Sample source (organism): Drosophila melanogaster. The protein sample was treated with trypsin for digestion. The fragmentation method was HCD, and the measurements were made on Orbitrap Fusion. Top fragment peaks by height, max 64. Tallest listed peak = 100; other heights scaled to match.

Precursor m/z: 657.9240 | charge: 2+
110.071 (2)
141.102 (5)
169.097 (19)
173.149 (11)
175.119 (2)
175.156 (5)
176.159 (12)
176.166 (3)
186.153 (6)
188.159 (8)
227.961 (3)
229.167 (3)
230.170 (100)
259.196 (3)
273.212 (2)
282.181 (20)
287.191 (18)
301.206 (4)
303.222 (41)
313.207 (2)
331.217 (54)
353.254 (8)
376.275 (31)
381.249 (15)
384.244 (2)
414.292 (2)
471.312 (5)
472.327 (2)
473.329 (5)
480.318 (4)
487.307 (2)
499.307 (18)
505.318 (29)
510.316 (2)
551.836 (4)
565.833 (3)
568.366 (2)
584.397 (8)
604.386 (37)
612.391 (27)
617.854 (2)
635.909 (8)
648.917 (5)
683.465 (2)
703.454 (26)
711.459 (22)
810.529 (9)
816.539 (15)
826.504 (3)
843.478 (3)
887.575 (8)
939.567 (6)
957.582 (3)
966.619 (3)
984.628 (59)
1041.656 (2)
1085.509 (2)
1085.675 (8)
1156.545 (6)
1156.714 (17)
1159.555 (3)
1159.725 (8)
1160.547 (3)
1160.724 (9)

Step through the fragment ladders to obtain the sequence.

A neutral mass of 1313.833 Da follows from the precursor at m/z 657.9240 with charge 2+.

Start at 19.018 (water plus a proton) and follow the y series from the C-terminus:
y1 376.275: +357.257 = K(+229.16)
y2 505.318: +129.043 = E
y3 604.386: +99.068 = V
y4 703.454: +99.068 = V
y5 816.539: +113.085 = L/I
y6 887.575: +71.036 = A
y7 984.628: +97.053 = P
MH+ minus the last y ion: 330.21 = T with the terminal +229.16

b ladder as read from the N-terminus, with a proton (1.007) as the base:
b1 331.217: +330.210 = T with the terminal +229.16
b3 499.307: +168.090 = a mass that would fit A + P
b4 612.391: +113.084 = L/I
b5 711.459: +99.068 = V
b6 810.529: +99.070 = V
b7 939.567: +129.038 = E
The gap from the last b ion to the whole peptide (MH+, less water) is 357.26, which corresponds to K(+229.16)

(+229.16)-TPALVVEK(+229.16) matches; calculated mass 1313.832 Da. The ladders do not distinguish L from I.

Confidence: 0.99
Identified fragments:
- whole tag, 230.170
- y7, 984.628
- b1, 331.217
- a1, 303.222
- y3, 604.386
- y1, 376.275
- y2, 505.318
- b4, 612.391
- y4, 703.454
- b5, 711.459
- internal PAL, 282.181
- internal PA, 169.097
- b3, 499.307
- y5, 816.539
- internal PALV, 381.249
- b6, 810.529
- a4, 584.397
- y6, 887.575
- b7, 939.567
- a3, 471.312
- parent-H2O++, 648.917
- internal PA-CO, 141.102
- internal PALVV, 480.318
- y7-H2O, 966.619
- y2-H2O, 487.307
- a5, 683.465